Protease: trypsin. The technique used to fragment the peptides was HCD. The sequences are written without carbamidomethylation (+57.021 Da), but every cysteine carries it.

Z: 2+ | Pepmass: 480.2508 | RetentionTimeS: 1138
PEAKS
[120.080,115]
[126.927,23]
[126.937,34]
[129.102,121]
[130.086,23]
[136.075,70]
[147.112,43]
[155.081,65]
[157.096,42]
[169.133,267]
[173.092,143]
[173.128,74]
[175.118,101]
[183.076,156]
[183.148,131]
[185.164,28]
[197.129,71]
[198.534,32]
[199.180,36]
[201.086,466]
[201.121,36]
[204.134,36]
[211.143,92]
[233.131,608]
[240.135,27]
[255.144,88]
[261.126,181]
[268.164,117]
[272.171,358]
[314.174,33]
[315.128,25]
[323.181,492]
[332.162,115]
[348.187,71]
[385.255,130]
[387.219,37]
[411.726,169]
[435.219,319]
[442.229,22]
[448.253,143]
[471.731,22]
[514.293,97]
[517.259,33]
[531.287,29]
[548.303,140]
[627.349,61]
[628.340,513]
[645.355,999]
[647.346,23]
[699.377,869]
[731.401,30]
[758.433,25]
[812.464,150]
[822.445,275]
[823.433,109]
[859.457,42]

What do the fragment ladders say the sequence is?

The precursor ion (m/z 480.2508, charge 2+) has a neutral mass of 958.487 Da.

y ions, from the C-terminus, starting at water plus a proton (19.018):
y1 175.118: +156.100 = R
y2 272.171: +97.053 = P
y3 385.255: +113.084 = L/I
y4 514.293: +129.038 = E
y5 628.340: +114.047 = N
y6 699.377: +71.037 = A
y7 812.464: +113.087 = L/I
Last y -> MH+ (whole peptide): 147.03 = M(+15.99)

Series: b; read from: N-terminus; start: a proton (1.007):
b2 261.126: +260.119 = a mass that would fit L/I + M(+15.99), or P + Y
b3 332.162: +71.036 = A

M(+15.99)LANEIPR matches; calculated mass 958.491 Da. The steps do not tell L from I, so the letters chosen there are not shown by the ladders.

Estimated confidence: very strong
Ions assigned:
175.118: y1
197.129: b2-CH4SO
233.131: a2
255.144: y2-NH3
261.126: b2
268.164: b3-CH4SO
272.171: y2
315.128: int. ANE
332.162: b3
385.255: y3
448.253: precursor-CH4SO²⁺
514.293: y4
628.340: y5
699.377: y6
812.464: y7
Probable second peptide in the scan: EAIPLSGSGK/2 at m/z 479.76, with y1 147.112, b2 201.086, y2 204.134, y4 348.187, y5 435.219, y6 548.303, y7 645.355